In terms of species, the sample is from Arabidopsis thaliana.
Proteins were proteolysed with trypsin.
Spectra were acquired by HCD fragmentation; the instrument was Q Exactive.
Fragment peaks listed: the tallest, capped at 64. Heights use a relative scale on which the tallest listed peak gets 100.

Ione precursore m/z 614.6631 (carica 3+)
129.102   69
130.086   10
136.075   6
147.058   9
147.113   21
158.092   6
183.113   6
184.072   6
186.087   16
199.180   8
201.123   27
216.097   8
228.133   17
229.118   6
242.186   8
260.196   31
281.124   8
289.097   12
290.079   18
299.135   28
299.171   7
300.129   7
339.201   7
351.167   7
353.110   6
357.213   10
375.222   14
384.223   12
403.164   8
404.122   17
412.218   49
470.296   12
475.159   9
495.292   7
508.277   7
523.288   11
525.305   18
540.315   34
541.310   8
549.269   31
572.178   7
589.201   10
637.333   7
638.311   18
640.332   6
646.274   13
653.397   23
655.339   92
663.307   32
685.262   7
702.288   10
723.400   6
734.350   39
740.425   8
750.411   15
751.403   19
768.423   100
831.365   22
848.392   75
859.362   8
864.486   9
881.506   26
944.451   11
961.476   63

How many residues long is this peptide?
16 residues long.

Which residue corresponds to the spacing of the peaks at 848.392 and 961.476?
Gap: 113.084 | Match: leucine or isoleucine (L/I) | Residue mass: 113.084

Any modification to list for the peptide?
Yes, this peptide carries propionamide on C13.

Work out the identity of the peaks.
mz,ion
768.423,b7
655.339,b6
848.392,y7
129.102,y1-H2O
961.476,y8
412.218,PSNL internal
734.350,y6
663.307,y5
260.196,y2
549.269,y4
299.135,PSN internal
201.123,a2
881.506,b8
831.365,y7-NH3
147.113,y1
751.403,b7-NH3
525.305,PSNLL internal
290.079,C(pam)D internal
638.311,b6-NH3
228.133,NL internal
404.122,NC(pam)D internal
186.087,NA internal
750.411,b7-H2O
375.222,y3
289.097,NC(pam) internal
523.288,b5-H2O
944.451,y8-NH3
130.086,y1-NH3
357.213,b3
864.486,b8-NH3
475.159,ANC(pam)D internal
403.164,C(pam)DL internal
740.425,a7
242.186,y2-H2O
281.124,PSN-H2O internal
300.129,NAN internal
637.333,b6-H2O
339.201,b3-H2O
299.171,LNA internal
229.118,b2
158.092,NA-CO internal

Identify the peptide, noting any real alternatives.
#1 DLKPSNLLLNANC(pam)DLK [90%]

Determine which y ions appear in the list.
y1, y2, y3, y4, y5, y6, y7 and y8.

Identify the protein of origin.
Mitogen-activated protein kinase 3 (MPK3, Q39023), residues 164 to 179; number of other genes with the same peptide: 7.